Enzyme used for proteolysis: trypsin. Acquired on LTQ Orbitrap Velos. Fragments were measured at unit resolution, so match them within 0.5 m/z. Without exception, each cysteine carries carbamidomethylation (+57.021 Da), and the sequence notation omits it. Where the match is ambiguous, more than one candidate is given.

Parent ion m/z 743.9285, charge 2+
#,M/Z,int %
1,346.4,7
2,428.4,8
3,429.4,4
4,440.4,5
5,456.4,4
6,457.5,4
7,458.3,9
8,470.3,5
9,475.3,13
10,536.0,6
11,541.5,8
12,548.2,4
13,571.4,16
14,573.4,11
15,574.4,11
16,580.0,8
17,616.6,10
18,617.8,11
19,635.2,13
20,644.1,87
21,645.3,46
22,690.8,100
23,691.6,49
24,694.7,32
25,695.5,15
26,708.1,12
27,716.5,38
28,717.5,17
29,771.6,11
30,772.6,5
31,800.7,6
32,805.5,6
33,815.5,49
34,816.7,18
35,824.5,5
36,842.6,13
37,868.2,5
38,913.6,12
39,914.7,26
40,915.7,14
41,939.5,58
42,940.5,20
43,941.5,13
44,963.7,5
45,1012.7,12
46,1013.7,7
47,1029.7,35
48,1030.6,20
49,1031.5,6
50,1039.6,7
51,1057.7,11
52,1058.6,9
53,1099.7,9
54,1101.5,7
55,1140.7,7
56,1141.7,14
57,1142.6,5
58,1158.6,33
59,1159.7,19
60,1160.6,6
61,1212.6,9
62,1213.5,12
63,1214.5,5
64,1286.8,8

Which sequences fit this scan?
VTKEDVVAAVEAKK, firm, 99%

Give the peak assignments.
ion	m/z
y3 +AKK	346.4
y4 +E	475.3
y5 +V	574.4
y7 +AA	716.5
y8 +V	815.5
y9 +V	914.7
y10 +D	1029.7
y11 +E	1158.6
y11(2+)	580.0
y12 +K	1286.8
y12(2+)	644.1
y13(2+) +T	694.7
b4	458.3
b5 +D	573.4
b7 +VV	771.6
b8 +A	842.6
b9 +A	913.6
b10 +V	1012.7
b11 +E	1141.7
b12 +A	1212.6
y11-H2O	1140.7
b4-H2O	440.4
b8-H2O	824.5
y7+i	717.5
b7+i	772.6
y8+i	816.7
y9+i	915.7
b10+i	1013.7
y10+i	1030.6
b11+i	1142.6
y11+i	1159.7

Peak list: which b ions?
b4, b5, b7, b8, b9, b10, b11 and b12.

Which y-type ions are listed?
y3, y4, y5, y7, y8, y9, y10, y11, y12 and y13.